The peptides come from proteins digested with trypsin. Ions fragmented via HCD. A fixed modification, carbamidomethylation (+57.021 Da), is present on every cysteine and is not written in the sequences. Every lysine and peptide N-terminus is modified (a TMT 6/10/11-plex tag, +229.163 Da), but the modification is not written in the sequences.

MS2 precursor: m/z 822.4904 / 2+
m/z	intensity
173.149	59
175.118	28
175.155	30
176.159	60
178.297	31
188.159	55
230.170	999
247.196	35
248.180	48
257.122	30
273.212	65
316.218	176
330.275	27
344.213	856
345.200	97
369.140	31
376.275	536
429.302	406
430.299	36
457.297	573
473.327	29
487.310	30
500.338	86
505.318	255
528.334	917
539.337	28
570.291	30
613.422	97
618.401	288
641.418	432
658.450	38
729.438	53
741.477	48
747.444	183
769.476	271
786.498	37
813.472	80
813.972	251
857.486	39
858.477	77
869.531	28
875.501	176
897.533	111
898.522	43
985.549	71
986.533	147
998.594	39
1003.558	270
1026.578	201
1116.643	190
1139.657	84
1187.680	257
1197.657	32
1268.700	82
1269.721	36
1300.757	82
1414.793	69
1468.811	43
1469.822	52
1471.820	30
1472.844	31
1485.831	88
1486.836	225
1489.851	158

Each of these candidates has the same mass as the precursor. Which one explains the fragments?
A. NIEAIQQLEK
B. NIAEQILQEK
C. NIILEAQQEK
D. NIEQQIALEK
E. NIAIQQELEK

The answer is NIAIQQELEK, option E. The b and y ions that match come to 11 for A, 11 for B, 8 for C, 10 for D and 18 for E.

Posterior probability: 0.99
Peak annotations: y1 376.275, y2 505.318, y3 618.401, y4 747.444, y5 875.501, y6 1003.558, y7 1116.643, y8 1187.680, y9 1300.757, b1 344.213, b2 457.297, b3 528.334, b4 641.418, b5 769.476, b6 897.533, b7 1026.578, b8 1139.657, b9 1268.700, y2-H2O 487.310, y4-H2O 729.438, y5-H2O 857.486, y5-NH3 858.477, y6-H2O 985.549, y6-NH3 986.533, a1 316.218, a2 429.302, a3 500.338, a4 613.422, a5 741.477, precursor-NH3^2+ 813.972, int. QQ 257.122, cleaved tag 230.170